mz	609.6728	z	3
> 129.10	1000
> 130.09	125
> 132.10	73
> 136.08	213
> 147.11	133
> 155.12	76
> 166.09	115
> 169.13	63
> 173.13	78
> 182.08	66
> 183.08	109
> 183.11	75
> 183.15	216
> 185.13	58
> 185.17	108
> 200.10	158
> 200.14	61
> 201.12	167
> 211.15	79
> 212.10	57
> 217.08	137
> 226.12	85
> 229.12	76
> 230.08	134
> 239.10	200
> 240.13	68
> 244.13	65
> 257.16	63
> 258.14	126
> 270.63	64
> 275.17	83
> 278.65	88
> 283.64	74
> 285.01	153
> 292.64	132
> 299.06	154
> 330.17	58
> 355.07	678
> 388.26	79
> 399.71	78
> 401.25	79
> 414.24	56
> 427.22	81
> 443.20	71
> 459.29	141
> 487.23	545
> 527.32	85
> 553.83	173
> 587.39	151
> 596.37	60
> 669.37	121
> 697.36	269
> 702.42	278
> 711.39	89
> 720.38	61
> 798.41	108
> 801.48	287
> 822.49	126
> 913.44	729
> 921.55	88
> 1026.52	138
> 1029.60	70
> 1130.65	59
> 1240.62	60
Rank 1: DRNTPLTDIVDKALQK
Probability: 0.99
Calculated mass: 1825.9898 Da; Matched intensity: 63%; Cleavages seen: 12 of 15; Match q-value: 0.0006; Species: Nitrospira moscoviensis; Neutral mass: 1825.997 Da
Peak annotations:
  147.11 y1
  275.17 y2
  388.26 y3
  459.29 y4
  587.39 y5
  702.42 y6
  801.48 y7
  401.25 y7^2+
  1029.60 y9
  1130.65 y10
  487.23 b4
  292.64 b5^2+
  697.36 b6
  798.41 b7
  399.71 b7^2+
  913.44 b8
  1026.52 b9
  1240.62 b11
  720.38 b13^2+
  129.10 y1-H2O
  130.09 y1-NH3
  257.16 y2-H2O
  258.14 y2-NH3
  283.64 b5-H2O^2+
  669.37 a6
  183.15 internal-PL-CO
  185.13 internal-AL
  200.14 internal-KA
  201.12 internal-DI-CO
  211.15 internal-PL
  217.08 internal-TD
  229.12 internal-DI
  330.17 internal-LTD
  414.24 internal-VDKA
  427.22 internal-PLTD

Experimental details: The sample analysed here came from Nitrospira moscoviensis. The sample: strain: M-1; genome: NZ_CP011801.1; material: cells; medium: NOB mineral salts medium with nitrite; setting: membrane bioreactor, steady state; extract: membrane protein fraction (DDM solubilised). Protein digestion was performed with chymotrypsin. Analysis was carried out on Q Exactive.